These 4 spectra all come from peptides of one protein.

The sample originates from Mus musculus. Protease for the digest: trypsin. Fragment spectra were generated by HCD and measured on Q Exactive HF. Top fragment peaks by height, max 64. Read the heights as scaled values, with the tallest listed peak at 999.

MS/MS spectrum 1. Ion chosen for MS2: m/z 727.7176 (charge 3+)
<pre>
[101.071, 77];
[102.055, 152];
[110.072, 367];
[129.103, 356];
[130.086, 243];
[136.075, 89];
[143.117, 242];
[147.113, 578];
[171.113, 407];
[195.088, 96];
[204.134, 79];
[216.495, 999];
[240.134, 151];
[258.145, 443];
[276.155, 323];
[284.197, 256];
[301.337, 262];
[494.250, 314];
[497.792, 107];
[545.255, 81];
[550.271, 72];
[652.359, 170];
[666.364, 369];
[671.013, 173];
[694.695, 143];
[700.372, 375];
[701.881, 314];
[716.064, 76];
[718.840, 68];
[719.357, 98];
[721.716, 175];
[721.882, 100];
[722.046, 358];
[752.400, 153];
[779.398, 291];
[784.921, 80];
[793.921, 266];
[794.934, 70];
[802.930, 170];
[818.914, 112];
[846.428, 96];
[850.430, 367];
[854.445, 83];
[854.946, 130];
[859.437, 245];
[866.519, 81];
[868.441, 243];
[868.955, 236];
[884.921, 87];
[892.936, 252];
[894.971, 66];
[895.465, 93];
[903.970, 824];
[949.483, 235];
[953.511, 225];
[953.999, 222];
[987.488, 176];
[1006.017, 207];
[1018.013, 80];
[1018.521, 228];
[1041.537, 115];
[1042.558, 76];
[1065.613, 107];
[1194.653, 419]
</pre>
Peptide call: VALLGRQQQAEHATTMAVEK
Posterior probability: 0.99
Alternative assignments: none in contention
Fragment ions: 101.071 imm Q, 102.055 imm E, 110.072 imm H, 129.103 y1-H2O, 130.086 y1-NH3, 143.117 a2, 147.113 y1, 171.113 b2, 258.145 y2-H2O, 276.155 y2, 284.197 b3, 494.250 y9^2, 497.792 b9^2, 666.364 b12^2, 671.013 y18^3, 694.695 y19^3, 701.881 b13^2, 721.716 prec-H2O^3, 722.046 prec-NH3^3, 752.400 b14^2, 779.398 y7, 793.921 b15-H2O^2, 802.930 b15^2, 850.430 y8, 859.437 b16-H2O^2, 866.519 b8, 868.441 b16^2, 892.936 y16^2, 894.971 b17-H2O^2, 895.465 b17-NH3^2, 903.970 b17^2, 949.483 y17^2, 953.511 b18^2, 987.488 y9, 1006.017 y18^2, 1018.013 b19^2, 1041.537 y19^2, 1065.613 b10, 1194.653 b11

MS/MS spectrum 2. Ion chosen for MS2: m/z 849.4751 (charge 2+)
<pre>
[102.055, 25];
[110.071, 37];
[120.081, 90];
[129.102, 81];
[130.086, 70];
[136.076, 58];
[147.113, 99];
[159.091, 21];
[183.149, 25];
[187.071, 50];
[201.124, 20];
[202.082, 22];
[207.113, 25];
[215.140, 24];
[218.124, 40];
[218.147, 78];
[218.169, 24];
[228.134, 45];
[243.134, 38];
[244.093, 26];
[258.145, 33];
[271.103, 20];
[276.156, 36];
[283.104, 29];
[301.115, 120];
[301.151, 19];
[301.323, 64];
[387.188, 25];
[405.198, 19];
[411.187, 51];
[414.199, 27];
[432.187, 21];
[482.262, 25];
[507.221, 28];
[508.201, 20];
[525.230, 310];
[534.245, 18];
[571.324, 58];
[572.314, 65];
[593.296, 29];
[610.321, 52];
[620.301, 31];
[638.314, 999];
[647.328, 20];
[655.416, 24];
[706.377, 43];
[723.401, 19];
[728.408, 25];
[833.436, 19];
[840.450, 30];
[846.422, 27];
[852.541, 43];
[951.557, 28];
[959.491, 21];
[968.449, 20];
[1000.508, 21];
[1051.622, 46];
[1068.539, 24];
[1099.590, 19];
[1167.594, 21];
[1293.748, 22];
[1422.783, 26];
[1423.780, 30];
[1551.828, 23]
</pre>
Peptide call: LELNRLIAQLEEEK
Posterior probability: 0.99
Alternative assignments: none in contention
Fragment ions: 102.055 imm E, 129.102 y1-H2O, 130.086 y1-NH3, 147.113 y1, 215.140 a2, 243.134 b2, 258.145 y2-H2O, 276.156 y2, 387.188 y3-H2O, 405.198 y3, 534.245 y4, 647.328 y5, 728.408 y12^2, 846.422 y7, 852.541 b7, 959.491 y8, 1051.622 b9, 1293.748 b11, 1422.783 b12, 1423.780 b12+i, 1551.828 b13

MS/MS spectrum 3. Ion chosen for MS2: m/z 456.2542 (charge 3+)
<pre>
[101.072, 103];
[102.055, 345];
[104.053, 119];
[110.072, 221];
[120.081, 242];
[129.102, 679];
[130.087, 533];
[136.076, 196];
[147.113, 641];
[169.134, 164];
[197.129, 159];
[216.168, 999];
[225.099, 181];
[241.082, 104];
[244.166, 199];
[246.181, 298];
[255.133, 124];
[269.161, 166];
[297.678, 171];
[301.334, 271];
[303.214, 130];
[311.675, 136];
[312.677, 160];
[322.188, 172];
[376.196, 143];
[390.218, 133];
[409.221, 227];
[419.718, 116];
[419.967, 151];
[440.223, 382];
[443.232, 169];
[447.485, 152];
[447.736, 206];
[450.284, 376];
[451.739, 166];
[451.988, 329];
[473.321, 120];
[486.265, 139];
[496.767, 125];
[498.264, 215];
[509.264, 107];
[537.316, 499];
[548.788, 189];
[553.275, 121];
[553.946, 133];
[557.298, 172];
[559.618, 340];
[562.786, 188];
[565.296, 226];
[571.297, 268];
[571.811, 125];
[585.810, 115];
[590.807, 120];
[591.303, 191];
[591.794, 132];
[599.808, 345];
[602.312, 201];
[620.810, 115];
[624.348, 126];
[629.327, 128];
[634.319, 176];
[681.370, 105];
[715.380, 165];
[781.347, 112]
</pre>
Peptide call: SHRQLEQLEVK
Posterior probability: 0.99
Alternative assignments: none in contention
Fragment ions: 101.072 imm Q, 102.055 imm E, 110.072 imm H, 129.102 y1-H2O, 130.087 y1-NH3, 147.113 y1, 225.099 b2, 246.181 y2, 255.133 b4^2, 311.675 b5^2, 376.196 b6^2, 440.223 b7^2, 496.767 b8^2, 602.312 b10-NH3^2

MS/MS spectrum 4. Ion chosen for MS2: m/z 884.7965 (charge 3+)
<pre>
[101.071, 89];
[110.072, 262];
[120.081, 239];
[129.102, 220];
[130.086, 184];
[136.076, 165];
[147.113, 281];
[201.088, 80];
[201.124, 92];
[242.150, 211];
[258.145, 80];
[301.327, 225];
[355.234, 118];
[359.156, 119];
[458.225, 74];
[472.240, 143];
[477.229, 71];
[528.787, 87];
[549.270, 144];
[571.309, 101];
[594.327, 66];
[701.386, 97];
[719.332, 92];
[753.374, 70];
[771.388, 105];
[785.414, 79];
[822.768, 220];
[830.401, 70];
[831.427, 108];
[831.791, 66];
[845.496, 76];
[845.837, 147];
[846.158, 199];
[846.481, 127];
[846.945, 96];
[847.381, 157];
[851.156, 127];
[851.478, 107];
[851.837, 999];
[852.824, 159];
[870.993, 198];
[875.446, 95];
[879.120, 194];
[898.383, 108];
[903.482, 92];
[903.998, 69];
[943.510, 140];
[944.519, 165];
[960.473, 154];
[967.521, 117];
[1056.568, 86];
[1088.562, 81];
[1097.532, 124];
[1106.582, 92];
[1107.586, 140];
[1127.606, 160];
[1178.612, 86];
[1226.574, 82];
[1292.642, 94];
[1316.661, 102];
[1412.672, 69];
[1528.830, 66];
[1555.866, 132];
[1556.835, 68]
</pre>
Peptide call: ADLSARVTELALSVEHLQNQNSEK
Posterior probability: 0.90
Alternative assignments: none in contention
Fragment ions: 101.071 imm Q, 110.072 imm H, 129.102 y1-H2O, 130.086 y1-NH3, 147.113 y1, 258.145 y2-H2O, 458.225 b5, 472.240 b9^2, 477.229 y4, 528.787 b10^2, 549.270 y9^2, 719.332 y6, 822.768 y22^3, 846.945 b16^2, 847.381 y7, 879.120 prec-NH3^3, 903.482 b17^2, 960.473 y8, 967.521 b18^2, 1056.568 b10, 1088.562 b20^2, 1097.532 y9, 1127.606 b11, 1226.574 y10, 1412.672 y12

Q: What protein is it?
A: Rootletin (Crocc, Q8CJ40).